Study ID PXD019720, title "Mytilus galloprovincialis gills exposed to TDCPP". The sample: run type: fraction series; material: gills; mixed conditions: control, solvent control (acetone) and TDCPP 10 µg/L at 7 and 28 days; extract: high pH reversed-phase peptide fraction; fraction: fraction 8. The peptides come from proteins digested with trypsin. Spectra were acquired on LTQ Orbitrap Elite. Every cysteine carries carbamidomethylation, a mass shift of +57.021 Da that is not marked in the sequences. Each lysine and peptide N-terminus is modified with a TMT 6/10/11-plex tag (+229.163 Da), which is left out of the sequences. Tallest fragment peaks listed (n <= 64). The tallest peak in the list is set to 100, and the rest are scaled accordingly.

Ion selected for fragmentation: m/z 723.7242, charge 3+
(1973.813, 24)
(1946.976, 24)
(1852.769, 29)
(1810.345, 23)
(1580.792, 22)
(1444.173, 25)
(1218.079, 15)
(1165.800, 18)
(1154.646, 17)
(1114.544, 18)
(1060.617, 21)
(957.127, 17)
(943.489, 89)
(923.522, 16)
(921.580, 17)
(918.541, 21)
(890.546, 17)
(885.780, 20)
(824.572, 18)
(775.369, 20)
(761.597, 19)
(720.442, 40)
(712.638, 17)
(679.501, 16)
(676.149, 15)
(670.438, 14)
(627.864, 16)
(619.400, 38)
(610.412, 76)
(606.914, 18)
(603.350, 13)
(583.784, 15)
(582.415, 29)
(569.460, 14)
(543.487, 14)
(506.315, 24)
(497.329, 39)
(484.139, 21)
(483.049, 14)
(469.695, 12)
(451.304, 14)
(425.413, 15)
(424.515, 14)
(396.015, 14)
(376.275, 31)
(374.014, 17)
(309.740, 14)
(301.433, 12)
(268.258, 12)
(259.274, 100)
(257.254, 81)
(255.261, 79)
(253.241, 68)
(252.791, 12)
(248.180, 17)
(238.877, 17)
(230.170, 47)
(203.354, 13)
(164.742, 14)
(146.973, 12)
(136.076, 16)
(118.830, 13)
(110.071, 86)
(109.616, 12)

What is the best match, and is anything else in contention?
* LYLTPTHGNPCFYK (99%)

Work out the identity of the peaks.
  110.071 immonium H
  136.076 immonium Y
  230.170 whole tag
  376.275 y1+
  506.315 b2+
  619.400 b3+
  720.442 b4+
  890.546 a6+
  918.541 b6+
  943.489 y5+
  1114.544 y7+

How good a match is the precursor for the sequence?
The calculated value is m/z 723.7238, and the resulting error is +0.6 ppm.

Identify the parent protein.
Aprataxin and PNK-like factor (MGAL_10B067473, A0A8B6GZN8), residues 52 to 65.